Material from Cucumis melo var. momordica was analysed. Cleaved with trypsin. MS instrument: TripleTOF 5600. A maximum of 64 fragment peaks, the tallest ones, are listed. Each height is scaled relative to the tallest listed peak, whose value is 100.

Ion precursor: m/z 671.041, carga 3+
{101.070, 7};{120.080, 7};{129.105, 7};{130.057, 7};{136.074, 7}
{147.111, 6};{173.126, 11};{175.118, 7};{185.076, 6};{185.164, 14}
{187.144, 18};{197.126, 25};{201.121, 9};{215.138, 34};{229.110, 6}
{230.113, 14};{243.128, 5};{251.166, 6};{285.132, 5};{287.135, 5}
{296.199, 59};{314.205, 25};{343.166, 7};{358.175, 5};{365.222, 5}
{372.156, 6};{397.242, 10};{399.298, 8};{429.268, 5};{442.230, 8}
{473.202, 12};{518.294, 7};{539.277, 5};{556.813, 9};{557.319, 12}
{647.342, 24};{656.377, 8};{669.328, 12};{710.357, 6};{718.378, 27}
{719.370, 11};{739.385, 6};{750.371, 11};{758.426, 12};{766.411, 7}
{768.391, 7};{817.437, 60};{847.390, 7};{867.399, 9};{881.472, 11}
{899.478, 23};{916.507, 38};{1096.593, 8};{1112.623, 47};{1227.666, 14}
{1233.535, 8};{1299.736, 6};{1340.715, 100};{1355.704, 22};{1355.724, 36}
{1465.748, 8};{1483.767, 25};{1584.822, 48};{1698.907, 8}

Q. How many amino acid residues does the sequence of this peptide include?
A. 20 amino acid residues.

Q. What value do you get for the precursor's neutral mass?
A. The calculation (m/z − 1.00728) × 3 returns 2010.101 Da.

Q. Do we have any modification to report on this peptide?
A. Negative.

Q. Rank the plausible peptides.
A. ITVITQGADPVVVAEDGKAK
Certainty: confident, 99%

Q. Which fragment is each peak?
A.
817.44: y8
296.20: b3-18
1584.82: y16
1112.62: y11
916.51: y9
1355.72: y14
215.14: b2
718.38: y7
197.13: b2-18
314.21: b3
1483.77: y15
647.34: y6
899.48: b9
187.14: a2
230.11: internal-TQ
1227.67: y12
557.32: y11^2 13C
881.47: b9-18
201.12: y2-17
556.81: y11^2
1465.75: y15-18
101.07: Q immonium
518.29: y5
147.11: y1
287.14: internal-TQG

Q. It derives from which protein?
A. Adenosine kinase (E5676_scaffold360G00530, A0A5A7T4J8), residues 257 to 276.

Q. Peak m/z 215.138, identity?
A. That's b2 at m/z 215.138, in other words the first 2 residues (IT), charge 1+.